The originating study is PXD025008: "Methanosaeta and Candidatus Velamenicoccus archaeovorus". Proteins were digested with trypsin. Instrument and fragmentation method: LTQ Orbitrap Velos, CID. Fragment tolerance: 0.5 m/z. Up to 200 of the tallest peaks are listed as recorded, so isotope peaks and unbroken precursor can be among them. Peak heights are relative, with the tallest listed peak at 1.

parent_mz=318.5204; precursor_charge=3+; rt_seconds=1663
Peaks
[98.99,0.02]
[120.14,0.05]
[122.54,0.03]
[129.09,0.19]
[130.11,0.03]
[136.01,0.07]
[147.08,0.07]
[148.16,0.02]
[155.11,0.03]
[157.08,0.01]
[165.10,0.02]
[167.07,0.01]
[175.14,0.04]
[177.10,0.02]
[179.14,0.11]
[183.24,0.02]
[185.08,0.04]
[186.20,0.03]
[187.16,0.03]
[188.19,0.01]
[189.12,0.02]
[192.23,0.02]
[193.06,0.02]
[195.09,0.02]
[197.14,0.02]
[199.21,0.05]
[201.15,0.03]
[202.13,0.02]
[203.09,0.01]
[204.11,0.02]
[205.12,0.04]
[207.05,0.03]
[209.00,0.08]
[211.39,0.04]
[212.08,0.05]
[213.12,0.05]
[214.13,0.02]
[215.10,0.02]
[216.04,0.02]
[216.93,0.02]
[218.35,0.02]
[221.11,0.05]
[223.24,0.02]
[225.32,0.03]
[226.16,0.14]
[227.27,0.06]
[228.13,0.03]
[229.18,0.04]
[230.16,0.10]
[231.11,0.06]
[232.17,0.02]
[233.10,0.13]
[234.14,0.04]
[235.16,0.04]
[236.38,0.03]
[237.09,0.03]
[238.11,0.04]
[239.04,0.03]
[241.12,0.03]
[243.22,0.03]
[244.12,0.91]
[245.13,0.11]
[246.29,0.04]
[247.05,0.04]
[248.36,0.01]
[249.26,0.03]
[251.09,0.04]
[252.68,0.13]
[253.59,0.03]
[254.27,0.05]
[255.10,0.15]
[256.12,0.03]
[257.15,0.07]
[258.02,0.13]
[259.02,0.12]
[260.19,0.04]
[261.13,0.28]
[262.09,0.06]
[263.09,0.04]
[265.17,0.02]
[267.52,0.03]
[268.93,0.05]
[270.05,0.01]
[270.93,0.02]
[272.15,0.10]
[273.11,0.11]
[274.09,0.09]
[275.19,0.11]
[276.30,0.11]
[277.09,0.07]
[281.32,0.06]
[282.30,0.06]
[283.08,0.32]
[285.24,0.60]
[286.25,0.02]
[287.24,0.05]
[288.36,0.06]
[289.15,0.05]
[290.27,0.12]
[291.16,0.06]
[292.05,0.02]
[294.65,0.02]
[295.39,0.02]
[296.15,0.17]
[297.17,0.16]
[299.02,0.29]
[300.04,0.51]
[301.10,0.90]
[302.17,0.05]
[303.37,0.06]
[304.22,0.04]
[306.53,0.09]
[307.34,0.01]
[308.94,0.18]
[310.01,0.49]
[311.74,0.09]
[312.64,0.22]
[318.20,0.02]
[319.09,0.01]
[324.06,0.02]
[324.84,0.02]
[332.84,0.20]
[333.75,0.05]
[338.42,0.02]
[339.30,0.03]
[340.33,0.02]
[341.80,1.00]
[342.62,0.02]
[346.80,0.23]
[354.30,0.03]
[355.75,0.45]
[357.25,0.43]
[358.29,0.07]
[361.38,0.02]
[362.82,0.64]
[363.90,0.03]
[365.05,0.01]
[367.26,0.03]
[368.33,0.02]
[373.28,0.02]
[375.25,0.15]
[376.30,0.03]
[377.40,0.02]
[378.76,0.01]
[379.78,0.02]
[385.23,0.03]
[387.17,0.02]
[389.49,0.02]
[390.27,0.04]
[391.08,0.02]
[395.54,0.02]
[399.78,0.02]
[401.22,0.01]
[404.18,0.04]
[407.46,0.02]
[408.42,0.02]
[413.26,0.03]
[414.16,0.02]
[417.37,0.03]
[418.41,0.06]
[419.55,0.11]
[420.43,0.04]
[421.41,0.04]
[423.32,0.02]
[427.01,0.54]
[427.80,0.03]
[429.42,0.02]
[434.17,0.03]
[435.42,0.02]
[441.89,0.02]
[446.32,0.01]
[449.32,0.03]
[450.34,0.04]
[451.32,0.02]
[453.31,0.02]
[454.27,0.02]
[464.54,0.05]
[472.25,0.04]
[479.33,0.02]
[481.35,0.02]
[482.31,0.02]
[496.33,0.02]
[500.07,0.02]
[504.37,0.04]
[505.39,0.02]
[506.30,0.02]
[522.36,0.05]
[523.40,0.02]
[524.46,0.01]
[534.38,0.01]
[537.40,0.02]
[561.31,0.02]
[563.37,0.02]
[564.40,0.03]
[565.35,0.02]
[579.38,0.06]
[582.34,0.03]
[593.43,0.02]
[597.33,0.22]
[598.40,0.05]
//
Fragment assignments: 244.12 is y2 | 357.25 is y3 | 179.14 is y3++ | 252.68 is y4++ | 362.82 is y6++ | 427.01 is y7++ | 285.24 is y7+++ | 230.16 is b2 | 597.33 is b5 | 299.02 is b5++ | 355.75 is b6++ | 129.09 is y1-H2O | 375.25 is b3-H2O | 290.27 is b5-H2O++ | 346.80 is b6-H2O++ | 312.64 is precursor-H2O+++ | 358.29 is y3 13C | 376.30 is b3-H2O 13C | 598.40 is b5 13C
Peptide matches:
* TKYGFLPK, 99%
Elemental formula: C47H72N10O11 | Monoisotopic mass: 952.5382 Da | Intensity explained: 34% | Cleavages seen: 5 of 7 | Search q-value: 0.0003 | Neutral mass: 952.539 Da